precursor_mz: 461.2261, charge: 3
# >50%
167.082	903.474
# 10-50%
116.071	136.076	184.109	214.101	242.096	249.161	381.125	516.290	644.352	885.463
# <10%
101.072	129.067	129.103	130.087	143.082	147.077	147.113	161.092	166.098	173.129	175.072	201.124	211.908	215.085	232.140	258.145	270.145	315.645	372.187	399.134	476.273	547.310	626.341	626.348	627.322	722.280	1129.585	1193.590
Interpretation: STDRDM(+15.99)IASLEK, 90%
Mass error: +0.7 ppm
Explained intensity: 11%
Bond coverage: 5 of 11
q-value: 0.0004
Observed mass: 1380.656 Da
Order not shown by the fragments: S1-T2, D3-M6, S9-E11
Assignments:
- 147.113: y1
- 476.273: y4
- 547.310: y5
- 1193.590: y10
- 722.280: b6
- 129.103: y1-H2O
- 130.087: y1-NH3
- 258.145: y2-H2O
- 1129.585: y10-CH4SO
- 161.092: a2

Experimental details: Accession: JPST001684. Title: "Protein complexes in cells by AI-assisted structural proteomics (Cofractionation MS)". Species: Bacillus subtilis subsp. subtilis str. 168. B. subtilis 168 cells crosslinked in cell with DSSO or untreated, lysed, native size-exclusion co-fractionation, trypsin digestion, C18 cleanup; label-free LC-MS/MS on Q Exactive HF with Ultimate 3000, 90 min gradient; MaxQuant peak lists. Recorded for this sample: strain: 168. Protein cleavage by trypsin.